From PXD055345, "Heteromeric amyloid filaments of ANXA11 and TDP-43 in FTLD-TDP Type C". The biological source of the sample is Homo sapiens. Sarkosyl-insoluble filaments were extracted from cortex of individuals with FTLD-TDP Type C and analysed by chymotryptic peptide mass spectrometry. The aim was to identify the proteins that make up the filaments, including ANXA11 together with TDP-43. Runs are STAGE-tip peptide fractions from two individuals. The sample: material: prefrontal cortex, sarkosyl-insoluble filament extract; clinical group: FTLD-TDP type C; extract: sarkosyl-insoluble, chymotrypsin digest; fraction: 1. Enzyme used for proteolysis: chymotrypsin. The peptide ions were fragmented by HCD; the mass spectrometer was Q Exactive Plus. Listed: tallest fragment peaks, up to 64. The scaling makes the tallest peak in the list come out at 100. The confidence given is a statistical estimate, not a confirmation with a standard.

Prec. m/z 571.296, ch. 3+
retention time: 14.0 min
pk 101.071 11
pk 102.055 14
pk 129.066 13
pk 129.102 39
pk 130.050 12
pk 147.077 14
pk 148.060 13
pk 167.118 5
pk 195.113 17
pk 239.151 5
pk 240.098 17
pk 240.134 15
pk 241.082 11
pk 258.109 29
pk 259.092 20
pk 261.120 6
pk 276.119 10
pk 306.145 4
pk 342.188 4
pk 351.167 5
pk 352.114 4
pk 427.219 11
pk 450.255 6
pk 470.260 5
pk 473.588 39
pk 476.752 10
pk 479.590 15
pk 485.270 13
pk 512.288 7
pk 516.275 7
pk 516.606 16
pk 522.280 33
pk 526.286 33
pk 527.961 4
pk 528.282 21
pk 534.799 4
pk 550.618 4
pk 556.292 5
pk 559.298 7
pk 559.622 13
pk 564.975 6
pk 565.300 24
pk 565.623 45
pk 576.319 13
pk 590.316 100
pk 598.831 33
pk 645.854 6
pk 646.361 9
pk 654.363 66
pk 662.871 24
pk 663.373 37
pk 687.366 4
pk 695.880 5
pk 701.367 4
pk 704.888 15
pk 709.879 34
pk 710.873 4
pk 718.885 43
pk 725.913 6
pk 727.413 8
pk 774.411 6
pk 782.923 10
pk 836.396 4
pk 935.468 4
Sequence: GGARPREEVVQKEQE
How sure: 0.99
Modified residues: none
Elemental formula: C70H118N24O26
Intensity explained: 49%
Bonds covered: 8 of 14
Protein match: Eukaryotic translation initiation factor 4H (EIF4H, Q15056)
Precursor neutral mass: 1710.866 Da
Order not fixed by the main ion series: G1-R4, P5-E8
Ion assignments:
pk 101.071 11 imm. Q
pk 102.055 14 imm. E
pk 129.066 13 internal-GA
pk 129.102 39 unknown
pk 130.050 12 y1-H2O
pk 147.077 14 unknown
pk 148.060 13 y1
pk 167.118 5 unknown
pk 195.113 17 unknown
pk 239.151 5 unknown
pk 240.098 17 unknown
pk 240.134 15 unknown
pk 241.082 11 unknown
pk 258.109 29 y2-H2O
pk 259.092 20 y2-NH3
pk 261.120 6 unknown
pk 276.119 10 y2
pk 306.145 4 unknown
pk 342.188 4 b4
pk 351.167 5 unknown
pk 352.114 4 unknown
pk 427.219 11 b8^2+
pk 450.255 6 unknown
pk 470.260 5 unknown
pk 473.588 39 unknown
pk 476.752 10 b9^2+
pk 479.590 15 unknown
pk 485.270 13 internal-VQKE
pk 512.288 7 unknown
pk 516.275 7 unknown
pk 516.606 16 unknown
pk 522.280 33 unknown
pk 526.286 33 b10^2+
pk 527.961 4 unknown
pk 528.282 21 unknown
pk 534.799 4 unknown
pk 550.618 4 unknown
pk 556.292 5 unknown
pk 559.298 7 unknown
pk 559.622 13 unknown
pk 564.975 6 unknown
pk 565.300 24 unknown
pk 565.623 45 parent-NH3^3+
pk 576.319 13 unknown
pk 590.316 100 b11^2+
pk 598.831 33 unknown
pk 645.854 6 b12-NH3^2+
pk 646.361 9 b12-NH3^2+ isotope
pk 654.363 66 b12^2+
pk 662.871 24 unknown
pk 663.373 37 unknown
pk 687.366 4 unknown
pk 695.880 5 unknown
pk 701.367 4 unknown
pk 704.888 15 unknown
pk 709.879 34 b13-H2O^2+
pk 710.873 4 unknown
pk 718.885 43 b13^2+
pk 725.913 6 unknown
pk 727.413 8 unknown
pk 774.411 6 unknown
pk 782.923 10 unknown
pk 836.396 4 b8-NH3
pk 935.468 4 b9-NH3